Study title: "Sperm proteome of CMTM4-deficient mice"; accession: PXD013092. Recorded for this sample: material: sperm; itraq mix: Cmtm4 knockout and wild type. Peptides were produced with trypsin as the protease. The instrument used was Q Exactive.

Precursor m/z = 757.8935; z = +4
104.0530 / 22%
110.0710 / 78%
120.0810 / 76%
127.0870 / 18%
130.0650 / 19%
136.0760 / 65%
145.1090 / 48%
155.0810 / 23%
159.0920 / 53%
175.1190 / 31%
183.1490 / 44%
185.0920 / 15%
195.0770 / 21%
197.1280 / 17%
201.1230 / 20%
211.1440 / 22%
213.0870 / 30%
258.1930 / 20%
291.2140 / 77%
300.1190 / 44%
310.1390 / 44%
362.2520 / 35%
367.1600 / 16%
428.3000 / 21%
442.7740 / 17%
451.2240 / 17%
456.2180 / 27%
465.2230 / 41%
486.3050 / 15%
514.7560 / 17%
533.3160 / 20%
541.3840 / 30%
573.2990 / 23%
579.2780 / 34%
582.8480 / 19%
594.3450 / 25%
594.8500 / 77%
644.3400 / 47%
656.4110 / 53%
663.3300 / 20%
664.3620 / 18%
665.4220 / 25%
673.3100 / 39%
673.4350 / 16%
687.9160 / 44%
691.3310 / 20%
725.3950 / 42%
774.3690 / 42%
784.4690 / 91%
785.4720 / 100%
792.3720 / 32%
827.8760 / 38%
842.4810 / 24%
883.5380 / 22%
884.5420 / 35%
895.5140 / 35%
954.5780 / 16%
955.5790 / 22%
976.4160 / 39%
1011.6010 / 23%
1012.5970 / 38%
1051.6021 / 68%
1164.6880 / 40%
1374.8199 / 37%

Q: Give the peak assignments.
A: M immonium at 104.0530 | H immonium at 110.0710 | F immonium at 120.0810 | intact tag at 145.1090 | W immonium at 159.0920 | y1 at 175.1190 | int PPD at 310.1390 | int GPPD at 367.1600 | b6-H2O²⁺ at 456.2180 | b6²⁺ at 465.2230 | b7²⁺ at 514.7560 | b8²⁺ at 579.2780 | y9²⁺ at 582.8480 | y4 at 665.4220 | b10²⁺ at 673.3100 | y11²⁺ at 687.9160 | b4 at 691.3310 | b5-H2O at 774.3690 | b13²⁺ at 827.8760 | y14²⁺ at 842.4810 | y6 at 895.5140 | y8 at 1051.6021 | y9 at 1164.6880 | y11 at 1374.8199

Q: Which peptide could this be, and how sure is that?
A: [+144.1021]-SSWWTHVEMGPPDPILGVTEAFK[+144.1021]R, confident, 99%

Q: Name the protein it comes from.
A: Aspartate aminotransferase, mitochondrial (Got2, P05202), residues 30 to 53.

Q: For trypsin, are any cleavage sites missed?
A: The number of missed sites is 1: after K23.

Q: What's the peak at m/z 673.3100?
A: Peak at m/z 673.3100, assigned b10²⁺: the first 10 residues (SSWWTHVEMG), charge 2+.